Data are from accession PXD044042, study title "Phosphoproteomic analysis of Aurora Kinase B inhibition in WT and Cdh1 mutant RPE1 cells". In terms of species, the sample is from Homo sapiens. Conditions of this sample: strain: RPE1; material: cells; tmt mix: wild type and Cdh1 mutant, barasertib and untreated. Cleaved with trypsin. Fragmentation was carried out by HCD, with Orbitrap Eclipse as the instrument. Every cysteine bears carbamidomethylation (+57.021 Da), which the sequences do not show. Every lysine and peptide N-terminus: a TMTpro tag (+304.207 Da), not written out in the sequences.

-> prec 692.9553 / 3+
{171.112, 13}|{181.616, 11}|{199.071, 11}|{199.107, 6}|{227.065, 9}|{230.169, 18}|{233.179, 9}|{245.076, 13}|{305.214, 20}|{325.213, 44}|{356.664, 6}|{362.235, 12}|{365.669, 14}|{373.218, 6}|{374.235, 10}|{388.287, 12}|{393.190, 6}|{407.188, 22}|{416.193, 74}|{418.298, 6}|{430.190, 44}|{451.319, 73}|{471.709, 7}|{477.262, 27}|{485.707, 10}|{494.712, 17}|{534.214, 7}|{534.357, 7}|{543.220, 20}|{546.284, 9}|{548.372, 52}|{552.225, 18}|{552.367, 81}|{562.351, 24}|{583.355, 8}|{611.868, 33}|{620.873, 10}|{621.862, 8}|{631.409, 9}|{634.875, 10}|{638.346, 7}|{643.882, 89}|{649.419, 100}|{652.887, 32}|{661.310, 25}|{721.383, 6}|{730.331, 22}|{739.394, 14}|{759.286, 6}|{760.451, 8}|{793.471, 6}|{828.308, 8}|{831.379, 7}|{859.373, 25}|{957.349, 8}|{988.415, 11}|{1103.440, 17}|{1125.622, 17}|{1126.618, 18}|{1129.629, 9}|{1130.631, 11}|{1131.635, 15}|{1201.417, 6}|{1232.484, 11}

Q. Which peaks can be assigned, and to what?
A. y1 at 451.319, y2 at 552.367, y3 at 649.419, y3^2+ at 325.213, b1 at 362.235, b2 at 477.262, b4 at 759.286, y2-18 at 534.357, y3-18 at 631.409, y4-18 at 760.451, b3-98 at 546.284, b4-98 at 661.310, b5-98 at 828.308, b6-98 at 957.349, b8-98 at 1201.417, intact tag at 305.214

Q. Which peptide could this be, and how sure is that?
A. GDS(ph)DS(ph)EEDEPTK (confidence 0.99)

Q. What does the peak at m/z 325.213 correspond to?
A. m/z 325.213 is assigned as y3^2+, that is, the last 3 residues (PTK), charge 2+.

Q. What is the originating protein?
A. Proline-rich protein PRCC (PRCC, Q92733), residues 155 to 166.

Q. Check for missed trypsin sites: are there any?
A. The peptide contains none.